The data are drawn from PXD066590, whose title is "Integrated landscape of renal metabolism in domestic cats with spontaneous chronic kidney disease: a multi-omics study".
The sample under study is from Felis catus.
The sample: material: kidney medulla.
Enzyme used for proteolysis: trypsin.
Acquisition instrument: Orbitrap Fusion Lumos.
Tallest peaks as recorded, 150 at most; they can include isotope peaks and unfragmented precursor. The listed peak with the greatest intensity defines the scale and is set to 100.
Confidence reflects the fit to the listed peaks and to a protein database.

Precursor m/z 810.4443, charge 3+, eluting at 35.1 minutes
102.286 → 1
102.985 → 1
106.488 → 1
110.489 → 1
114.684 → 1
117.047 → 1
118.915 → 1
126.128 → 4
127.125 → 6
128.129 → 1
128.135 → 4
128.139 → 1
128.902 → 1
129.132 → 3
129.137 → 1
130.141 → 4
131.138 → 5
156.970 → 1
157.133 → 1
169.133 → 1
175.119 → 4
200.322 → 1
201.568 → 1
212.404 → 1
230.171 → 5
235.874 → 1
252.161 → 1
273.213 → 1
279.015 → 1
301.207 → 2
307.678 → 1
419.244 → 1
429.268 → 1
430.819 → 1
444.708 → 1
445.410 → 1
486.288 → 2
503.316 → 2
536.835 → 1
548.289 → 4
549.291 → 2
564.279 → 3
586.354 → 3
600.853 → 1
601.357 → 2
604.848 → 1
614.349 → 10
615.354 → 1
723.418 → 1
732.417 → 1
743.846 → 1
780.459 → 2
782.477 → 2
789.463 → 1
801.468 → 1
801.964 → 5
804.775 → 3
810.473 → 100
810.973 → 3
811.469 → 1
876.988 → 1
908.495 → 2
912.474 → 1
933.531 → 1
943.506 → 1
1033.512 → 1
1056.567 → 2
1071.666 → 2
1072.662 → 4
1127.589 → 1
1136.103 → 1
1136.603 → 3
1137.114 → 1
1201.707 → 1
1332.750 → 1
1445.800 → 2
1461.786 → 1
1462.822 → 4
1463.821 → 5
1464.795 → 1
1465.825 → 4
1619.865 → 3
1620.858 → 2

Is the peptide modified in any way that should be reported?
Yes, the following: a TMT 6/10/11-plex tag on the N-terminus and a TMT 6/10/11-plex tag on K13.

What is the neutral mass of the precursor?
2428.311 Da, i.e. (m/z − 1.00728) × 3.

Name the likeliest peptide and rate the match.
1. (tmt)-AQGQPVPGQESSK(tmt)IPYER, probability 99%

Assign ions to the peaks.
126.128	tag reporter
127.125	tag reporter
128.129	tag reporter
128.135	tag reporter
128.139	tag reporter
129.132	tag reporter
129.137	tag reporter
130.141	tag reporter
131.138	tag reporter
175.119	y1
230.171	intact tag
273.213	a1
301.207	b1
429.268	b2
486.288	b3
564.279	y4
586.354	a4
604.848	y8^2
614.349	b4
615.354	b4 M+1
804.775	prec-NH3^3
876.988	b13^2
908.495	y14^2
933.531	b14^2
1619.865	y12
1620.858	y12 M+1

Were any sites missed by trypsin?
1 found, after K13.

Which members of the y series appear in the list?
y1, y4, y8, y12 and y14.

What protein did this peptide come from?
Protein transport protein Sec31A (SEC31A, A0ABI7YAX8), residues 789 to 806.

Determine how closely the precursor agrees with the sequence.
The m/z calculates to 810.4445, so the error is -0.2 ppm.